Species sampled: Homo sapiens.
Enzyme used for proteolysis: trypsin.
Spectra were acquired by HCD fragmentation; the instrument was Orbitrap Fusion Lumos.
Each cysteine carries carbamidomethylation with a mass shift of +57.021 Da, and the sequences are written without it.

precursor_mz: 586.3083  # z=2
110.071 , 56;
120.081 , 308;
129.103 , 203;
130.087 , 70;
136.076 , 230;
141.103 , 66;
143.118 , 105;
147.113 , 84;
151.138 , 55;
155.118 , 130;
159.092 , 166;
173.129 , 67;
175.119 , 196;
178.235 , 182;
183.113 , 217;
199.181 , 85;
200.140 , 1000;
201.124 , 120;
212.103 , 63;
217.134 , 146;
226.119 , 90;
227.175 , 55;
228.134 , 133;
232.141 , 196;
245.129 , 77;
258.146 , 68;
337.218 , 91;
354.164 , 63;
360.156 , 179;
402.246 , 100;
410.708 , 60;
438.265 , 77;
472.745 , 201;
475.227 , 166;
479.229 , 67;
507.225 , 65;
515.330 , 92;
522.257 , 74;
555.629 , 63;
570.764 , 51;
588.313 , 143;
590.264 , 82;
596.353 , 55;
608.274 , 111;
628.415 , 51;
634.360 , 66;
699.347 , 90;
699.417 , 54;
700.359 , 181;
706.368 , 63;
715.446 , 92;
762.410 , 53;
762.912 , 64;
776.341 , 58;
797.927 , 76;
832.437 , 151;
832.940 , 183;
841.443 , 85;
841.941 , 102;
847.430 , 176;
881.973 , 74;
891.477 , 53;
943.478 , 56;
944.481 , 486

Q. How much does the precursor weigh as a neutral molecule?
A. Taking the proton mass 1.00728 off the m/z and then multiplying by 2 gives 1170.602 Da.

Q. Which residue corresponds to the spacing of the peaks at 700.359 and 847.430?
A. Here the gap is 147.071, a match for phenylalanine (F) with its residue mass of 147.068.

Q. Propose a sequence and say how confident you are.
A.
1. NLPFDFTWK[Label:2H(4)] - 99%

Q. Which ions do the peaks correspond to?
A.
151.138 → y1
337.218 → y2
438.265 → y3
700.359 → y5
847.430 → y6
944.481 → y7
472.745 → y7^2
228.134 → b2
200.140 → a2
360.156 → internal PFD
507.225 → internal PFDF
608.274 → internal PFDFT
120.081 → imm. F
159.092 → imm. W

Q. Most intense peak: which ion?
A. Identity of m/z 200.140: a2 - the first 2 residues (NL), charge 1+, minus CO.

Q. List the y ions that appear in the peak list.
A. y1, y2, y3, y5, y6 and y7.

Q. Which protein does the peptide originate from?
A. Heterogeneous nuclear ribonucleoprotein M (HNRNPM, P52272), residues 659 to 667.

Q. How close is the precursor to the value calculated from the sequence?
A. The m/z should be 586.3079 in theory, so the error is +0.8 ppm.